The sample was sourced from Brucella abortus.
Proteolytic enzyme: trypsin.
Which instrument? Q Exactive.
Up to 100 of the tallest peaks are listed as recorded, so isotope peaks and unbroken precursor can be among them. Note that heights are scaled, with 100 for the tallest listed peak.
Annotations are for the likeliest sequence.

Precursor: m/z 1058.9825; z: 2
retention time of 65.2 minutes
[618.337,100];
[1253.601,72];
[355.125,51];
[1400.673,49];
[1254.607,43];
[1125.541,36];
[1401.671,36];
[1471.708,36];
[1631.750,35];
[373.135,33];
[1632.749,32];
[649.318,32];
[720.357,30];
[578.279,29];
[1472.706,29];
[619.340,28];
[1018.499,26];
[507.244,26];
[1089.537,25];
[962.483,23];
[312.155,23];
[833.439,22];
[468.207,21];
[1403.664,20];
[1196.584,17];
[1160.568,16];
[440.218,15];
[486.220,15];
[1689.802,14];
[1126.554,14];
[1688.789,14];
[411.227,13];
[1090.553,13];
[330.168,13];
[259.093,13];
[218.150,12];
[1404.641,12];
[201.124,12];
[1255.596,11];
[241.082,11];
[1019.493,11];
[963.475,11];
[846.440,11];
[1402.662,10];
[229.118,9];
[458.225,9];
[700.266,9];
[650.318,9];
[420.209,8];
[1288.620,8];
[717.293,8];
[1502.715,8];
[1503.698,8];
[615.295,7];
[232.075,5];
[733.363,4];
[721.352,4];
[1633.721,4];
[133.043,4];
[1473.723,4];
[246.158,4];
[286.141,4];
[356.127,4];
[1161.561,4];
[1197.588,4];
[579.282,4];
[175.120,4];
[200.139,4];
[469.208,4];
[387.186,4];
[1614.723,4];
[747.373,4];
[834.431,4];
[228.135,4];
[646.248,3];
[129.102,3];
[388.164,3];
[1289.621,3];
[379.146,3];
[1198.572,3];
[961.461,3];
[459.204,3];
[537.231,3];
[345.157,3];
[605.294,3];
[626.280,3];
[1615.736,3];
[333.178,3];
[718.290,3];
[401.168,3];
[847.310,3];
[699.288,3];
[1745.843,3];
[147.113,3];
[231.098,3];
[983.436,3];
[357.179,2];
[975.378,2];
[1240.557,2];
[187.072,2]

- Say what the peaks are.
  1253.60 [y(13)] | 355.13 [b(3)-18] | 1400.67 [y(14)] | 1254.61 [y(13) 13C] | 1125.54 [y(11)] | 1401.67 [y(14) 13C] | 1471.71 [y(15)] | 1631.75 [y(16)] | 373.14 [b(3)] | 1632.75 [y(16) 13C] | 649.32 [y(7)] | 720.36 [y(8)] | 578.28 [y(6)] | 1472.71 [y(15) 13C] | 507.24 [y(5)] | 962.48 [y(10)] | 833.44 [y(9)] | 468.21 [b(4)-18] | 1196.58 [y(12)] | 486.22 [b(4)] | 259.09 [b(2)] | 218.15 [y(2)] | 201.12 [y(2)-17] | 241.08 [b(2)-18] | 458.23 [a(4)] | 700.27 [b(6)-17] | 650.32 [y(7) 13C] | 420.21 [y(4)] | 717.29 [b(6)] | 232.08 [int(C[+57.0215]A)] | 133.04 [Imm-C(cam)] | 356.13 [b(3)-18 13C] | 1197.59 [y(12) 13C] | 579.28 [y(6) 13C] | 200.14 [y(2)-18] | 469.21 [b(4)-18 13C] | 1614.72 [y(16)-17] | 228.14 [int(NL)] | 646.25 [b(5)] | 129.10 [y(1)-18] | 388.16 [int(NLC[+57.0215])] | 379.15 [int(C[+57.0215]AF)] | 459.20 [int(NLC[+57.0215]A)] | 345.16 [int(LC[+57.0215]A)] | 1615.74 [y(16)-17 13C] | 333.18 [y(3)] | 718.29 [b(6) 13C] | 147.11 [y(1)] | 231.10 [a(2)] | 357.18 [int(ENL)] | 187.07 [int(DA)]

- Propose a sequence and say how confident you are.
  1) EENLC[+57.0215]AFGAYELAAASSDAK: 99%
Looks chimeric with: DITVGEVDQAAGDLDPQFAR (2+, m/z 1059.02): 175.12 [y(1)] | 229.12 [b(2)] | 246.16 [y(2)] | 330.17 [b(3)] | 618.34 [y(5)] | 733.36 [y(6)] | 1018.50 [y(9)] | 1089.54 [y(10)] | 1160.57 [y(11)] | 1403.66 [y(13)] | 1688.79 [y(16)]